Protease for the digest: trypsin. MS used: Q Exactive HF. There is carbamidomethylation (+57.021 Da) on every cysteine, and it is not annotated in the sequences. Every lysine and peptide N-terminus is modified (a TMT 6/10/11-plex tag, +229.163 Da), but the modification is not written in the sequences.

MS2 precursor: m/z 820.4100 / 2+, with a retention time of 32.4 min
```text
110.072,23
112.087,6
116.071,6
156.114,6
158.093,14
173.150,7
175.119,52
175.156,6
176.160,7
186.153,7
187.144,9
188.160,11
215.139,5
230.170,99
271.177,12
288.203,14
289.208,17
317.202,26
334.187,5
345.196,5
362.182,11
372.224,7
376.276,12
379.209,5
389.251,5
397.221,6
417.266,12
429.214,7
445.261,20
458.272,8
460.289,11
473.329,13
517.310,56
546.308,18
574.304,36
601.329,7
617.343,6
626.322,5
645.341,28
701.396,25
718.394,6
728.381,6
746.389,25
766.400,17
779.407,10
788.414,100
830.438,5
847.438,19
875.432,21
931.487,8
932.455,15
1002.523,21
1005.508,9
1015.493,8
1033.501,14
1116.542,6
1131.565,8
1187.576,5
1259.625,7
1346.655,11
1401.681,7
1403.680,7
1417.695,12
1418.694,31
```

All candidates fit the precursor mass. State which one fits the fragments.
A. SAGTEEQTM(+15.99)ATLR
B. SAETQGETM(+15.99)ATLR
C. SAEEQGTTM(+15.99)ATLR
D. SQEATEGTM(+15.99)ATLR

Answer: D (SQEATEGTM(+15.99)ATLR). Matches among the b and y ions: 9 for A, 8 for B, 7 for C and 12 for D.

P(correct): 90%
Peak annotations:
112.087 → immonium R-NH3
158.093 → y1-NH3
175.119 → y1
230.170 → intact tag
271.177 → y2-NH3
288.203 → y2
289.208 → a1
317.202 → b1
372.224 → y3-NH3
389.251 → y3
417.266 → a2
445.261 → b2
460.289 → y4
546.308 → a3
574.304 → b3
617.343 → a4
645.341 → b4
701.396 → y7-CH4SO
718.394 → a5
728.381 → b5-H2O
746.389 → b5
788.414 → precursor-CH4SO^2
830.438 → y8-CH4SO
847.438 → a6
875.432 → b6
931.487 → y9-CH4SO
932.455 → b7
1002.523 → y10-CH4SO
1005.508 → a8
1015.493 → b8-H2O
1033.501 → b8
1116.542 → b9-CH4SO
1131.565 → y11-CH4SO
1187.576 → b10-CH4SO
1259.625 → y12-CH4SO